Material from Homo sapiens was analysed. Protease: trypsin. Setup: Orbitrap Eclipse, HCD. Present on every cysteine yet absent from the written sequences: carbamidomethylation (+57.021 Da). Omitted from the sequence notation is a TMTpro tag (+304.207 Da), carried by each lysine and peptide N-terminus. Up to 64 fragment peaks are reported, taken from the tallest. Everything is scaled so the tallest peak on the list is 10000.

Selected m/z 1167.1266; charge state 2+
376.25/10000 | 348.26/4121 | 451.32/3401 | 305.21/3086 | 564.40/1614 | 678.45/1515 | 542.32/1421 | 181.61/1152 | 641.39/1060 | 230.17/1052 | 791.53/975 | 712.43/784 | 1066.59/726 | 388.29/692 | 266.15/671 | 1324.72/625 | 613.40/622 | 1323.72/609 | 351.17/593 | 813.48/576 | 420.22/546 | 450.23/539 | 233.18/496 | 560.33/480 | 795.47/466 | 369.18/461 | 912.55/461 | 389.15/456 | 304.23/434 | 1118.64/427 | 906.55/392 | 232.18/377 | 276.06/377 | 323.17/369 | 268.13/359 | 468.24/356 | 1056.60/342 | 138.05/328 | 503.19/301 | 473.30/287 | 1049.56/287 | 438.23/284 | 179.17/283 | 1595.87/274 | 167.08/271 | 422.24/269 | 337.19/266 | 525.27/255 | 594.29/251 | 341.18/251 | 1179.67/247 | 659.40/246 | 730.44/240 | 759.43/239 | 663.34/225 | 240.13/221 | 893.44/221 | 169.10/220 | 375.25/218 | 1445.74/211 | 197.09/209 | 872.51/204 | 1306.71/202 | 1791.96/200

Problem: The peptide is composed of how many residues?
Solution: 16 residues in total.

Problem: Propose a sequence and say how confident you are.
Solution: APSVAT[Phospho]VGSICDLNLK
ID confidence: high, 95%
Not ruled out: none

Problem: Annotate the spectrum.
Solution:
y1	451.32
y2	564.40
y3	678.45
y4	791.53
y5	906.55
y6	1066.59
y7	1179.67
y9	1323.72
b1	376.25
b2	473.30
b3	560.33
b4	659.40
b5	730.44
y6-NH3	1049.56
y9-NH3	1306.71
b3-H2O	542.32
b4-H2O	641.39
b5-H2O	712.43
b6-H3PO4	813.48
b6-H2O	893.44
b7-H3PO4	912.55
b9-H3PO4	1056.60
a1	348.26
int(CD)	276.06
int(ICD)	389.15
int(CDLN)	503.19
whole tag	305.21
y9 isotope	1324.72

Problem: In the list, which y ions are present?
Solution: y1, y2, y3, y4, y5, y6, y7 and y9.

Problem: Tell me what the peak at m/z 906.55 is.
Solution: m/z 906.55 is identified as y5, representing the last 5 residues (DLNLK), charge 1+.

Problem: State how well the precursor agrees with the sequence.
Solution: By calculation the m/z is 1167.1252, which means an error of +1.2 ppm.